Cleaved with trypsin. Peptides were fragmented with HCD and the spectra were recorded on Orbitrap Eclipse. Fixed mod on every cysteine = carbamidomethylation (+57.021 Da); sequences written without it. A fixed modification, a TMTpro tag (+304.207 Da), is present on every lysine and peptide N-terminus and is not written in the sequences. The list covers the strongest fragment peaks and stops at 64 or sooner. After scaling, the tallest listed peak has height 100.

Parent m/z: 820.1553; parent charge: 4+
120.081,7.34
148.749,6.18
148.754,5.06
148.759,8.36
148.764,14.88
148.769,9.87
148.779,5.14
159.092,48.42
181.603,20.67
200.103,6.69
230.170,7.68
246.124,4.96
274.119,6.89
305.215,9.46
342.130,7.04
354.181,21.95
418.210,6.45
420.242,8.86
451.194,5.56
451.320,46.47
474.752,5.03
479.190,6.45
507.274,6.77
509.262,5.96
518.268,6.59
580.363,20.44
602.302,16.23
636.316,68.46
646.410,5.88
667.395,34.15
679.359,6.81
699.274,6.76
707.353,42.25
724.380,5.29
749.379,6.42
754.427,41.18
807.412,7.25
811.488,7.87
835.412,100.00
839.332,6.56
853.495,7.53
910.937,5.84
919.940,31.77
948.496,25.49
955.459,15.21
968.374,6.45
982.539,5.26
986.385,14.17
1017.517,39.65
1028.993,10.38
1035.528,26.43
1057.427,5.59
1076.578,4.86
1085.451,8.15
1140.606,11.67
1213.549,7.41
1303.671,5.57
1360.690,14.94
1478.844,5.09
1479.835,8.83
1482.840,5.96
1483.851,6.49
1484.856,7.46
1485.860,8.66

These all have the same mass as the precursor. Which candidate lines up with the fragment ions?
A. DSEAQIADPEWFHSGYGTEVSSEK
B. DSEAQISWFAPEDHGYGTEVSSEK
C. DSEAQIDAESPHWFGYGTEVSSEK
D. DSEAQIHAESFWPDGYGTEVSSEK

Candidate B: DSEAQISWFAPEDHGYGTEVSSEK.

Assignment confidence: 0.99
Interpreted peaks:
m/z 451.320: y1+
m/z 580.363: y2+
m/z 667.395: y3+
m/z 754.427: y4+
m/z 853.495: y5+
m/z 982.539: y6+
m/z 1140.606: y8+
m/z 1303.671: y9+
m/z 1360.690: y10+
m/z 749.379: y11++
m/z 919.940: y14++
m/z 955.459: y15++
m/z 1028.993: y16++
m/z 420.242: b1+
m/z 507.274: b2+
m/z 636.316: b3+
m/z 707.353: b4+
m/z 835.412: b5+
m/z 948.496: b6+
m/z 1035.528: b7+
m/z 910.937: y14-H2O++
m/z 1017.517: b7-H2O+
m/z 679.359: a4+
m/z 807.412: a5+
m/z 200.103: int(AQ)
m/z 246.124: int(SW-CO)
m/z 274.119: int(SW)
m/z 342.130: int(PED)
m/z 479.190: int(PEDH)
m/z 699.274: int(PEDHGY)
m/z 120.081: imm. F
m/z 159.092: imm. W
m/z 305.215: whole tag